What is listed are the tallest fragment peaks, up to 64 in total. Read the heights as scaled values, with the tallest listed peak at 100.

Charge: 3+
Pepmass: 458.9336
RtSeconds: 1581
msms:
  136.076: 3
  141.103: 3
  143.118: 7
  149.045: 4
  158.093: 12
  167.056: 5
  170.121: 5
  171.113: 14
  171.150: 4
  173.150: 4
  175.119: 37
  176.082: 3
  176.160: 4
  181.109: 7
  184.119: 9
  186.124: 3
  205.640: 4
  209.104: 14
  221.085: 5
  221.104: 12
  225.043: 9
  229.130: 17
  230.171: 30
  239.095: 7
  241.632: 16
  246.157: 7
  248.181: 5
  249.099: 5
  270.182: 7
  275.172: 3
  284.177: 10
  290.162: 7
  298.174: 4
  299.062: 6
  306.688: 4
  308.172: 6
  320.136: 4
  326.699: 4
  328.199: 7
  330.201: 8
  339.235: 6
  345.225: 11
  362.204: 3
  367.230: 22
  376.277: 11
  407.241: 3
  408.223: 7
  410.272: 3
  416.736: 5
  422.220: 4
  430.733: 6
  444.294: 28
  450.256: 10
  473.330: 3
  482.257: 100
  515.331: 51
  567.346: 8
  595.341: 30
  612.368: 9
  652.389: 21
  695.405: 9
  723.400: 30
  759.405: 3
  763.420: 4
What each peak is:
143.12	int AV-CO
158.09	y1-NH3
171.11	int AV
175.12	y1
181.11	int HA-CO
184.12	b1²⁺
209.10	int HA
229.13	y2-NH3
230.17	tag ion
241.63	b2²⁺
246.16	y2
270.18	int AVV
298.17	b3²⁺
308.17	int HAV
326.70	y6²⁺
328.20	y3-NH3
339.24	a1
345.23	y3
362.20	b4²⁺
367.23	b1
407.24	int HAVV
422.22	b5-NH3²⁺
430.73	b5²⁺
444.29	y4
482.26	b2
515.33	y5
567.35	a3
595.34	b3
652.39	y6
695.41	a4
723.40	b4
763.42	y7-NH3
Likeliest peptide: (+229.16)-HDLQHAVVAR (99%)
Mods: a TMT 6/10/11-plex tag on the N-terminus; Calculated mass: 1373.7731 Da; Precursor mass error: +4.3 ppm; Share of listed intensity explained: 75%; Cleavages seen: 9 of 9; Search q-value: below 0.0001; Taxon: Mus musculus; Precursor neutral mass: 1373.779 Da; Order taken from the database: none

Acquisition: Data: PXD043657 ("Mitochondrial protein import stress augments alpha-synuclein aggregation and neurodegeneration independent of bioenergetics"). Taxon: Mus musculus. Digestion of the proteins employed trypsin. The instrument was Orbitrap Fusion Lumos.